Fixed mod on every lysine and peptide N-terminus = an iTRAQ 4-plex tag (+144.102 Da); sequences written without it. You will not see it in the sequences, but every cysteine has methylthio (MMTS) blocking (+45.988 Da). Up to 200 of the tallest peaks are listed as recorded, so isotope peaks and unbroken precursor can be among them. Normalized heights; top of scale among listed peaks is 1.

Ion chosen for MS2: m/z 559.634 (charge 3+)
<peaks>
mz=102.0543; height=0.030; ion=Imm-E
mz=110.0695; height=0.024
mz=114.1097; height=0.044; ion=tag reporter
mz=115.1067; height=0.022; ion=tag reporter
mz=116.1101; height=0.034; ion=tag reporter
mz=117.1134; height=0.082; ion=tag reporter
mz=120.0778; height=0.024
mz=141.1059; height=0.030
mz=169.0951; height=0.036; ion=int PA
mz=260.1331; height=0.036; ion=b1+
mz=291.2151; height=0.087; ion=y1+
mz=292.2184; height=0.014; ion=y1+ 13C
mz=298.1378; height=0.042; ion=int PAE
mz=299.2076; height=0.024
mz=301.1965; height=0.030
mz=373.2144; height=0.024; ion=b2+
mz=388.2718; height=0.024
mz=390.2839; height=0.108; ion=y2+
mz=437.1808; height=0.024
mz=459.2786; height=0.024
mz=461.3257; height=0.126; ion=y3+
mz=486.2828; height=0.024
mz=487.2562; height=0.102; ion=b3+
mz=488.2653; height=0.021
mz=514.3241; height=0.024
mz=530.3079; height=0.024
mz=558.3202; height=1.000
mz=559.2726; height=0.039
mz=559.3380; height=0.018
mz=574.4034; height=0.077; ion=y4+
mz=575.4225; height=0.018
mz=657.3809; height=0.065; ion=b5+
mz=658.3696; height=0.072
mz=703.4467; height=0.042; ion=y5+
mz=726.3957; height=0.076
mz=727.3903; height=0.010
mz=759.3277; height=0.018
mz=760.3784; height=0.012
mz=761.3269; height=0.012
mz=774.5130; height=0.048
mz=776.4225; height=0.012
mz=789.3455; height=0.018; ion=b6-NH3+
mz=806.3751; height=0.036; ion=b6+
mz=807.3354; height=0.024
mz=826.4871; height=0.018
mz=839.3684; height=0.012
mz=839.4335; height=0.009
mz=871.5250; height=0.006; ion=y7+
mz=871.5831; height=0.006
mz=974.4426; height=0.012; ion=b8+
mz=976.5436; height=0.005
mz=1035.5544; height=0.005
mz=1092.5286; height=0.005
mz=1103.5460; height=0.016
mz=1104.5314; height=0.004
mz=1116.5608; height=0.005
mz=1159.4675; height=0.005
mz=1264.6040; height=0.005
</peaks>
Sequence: DINAVCPAELAVK
Conf.: near certain, 99%
PTMs: only the fixed ones; Explained intensity: 37%; Backbone bonds with an ion: 10 of 12; From protein: Thaumatin (COLO4_26902, A0A1R3HTK6); Position in protein: 139-151; Protein's organism: Corchorus olitorius; Precursor neutral mass: 1675.880 Da; Stretches of unproven order: A4-V5, P7-A8

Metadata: The sample comes from Corchorus olitorius. Recorded for this sample: run type: fraction series; material: seedling extracellular matrix; extract: CaCl2-extracted cell wall proteins; itraq mix: uninfected control (114), Macrophomina phaseolina infected 24 h (115), 48 h (116), 96 h (117); fraction: SCX fraction 1. The enzyme used for digestion was trypsin. The mass spectrometer used for acquisition was TripleTOF 6600.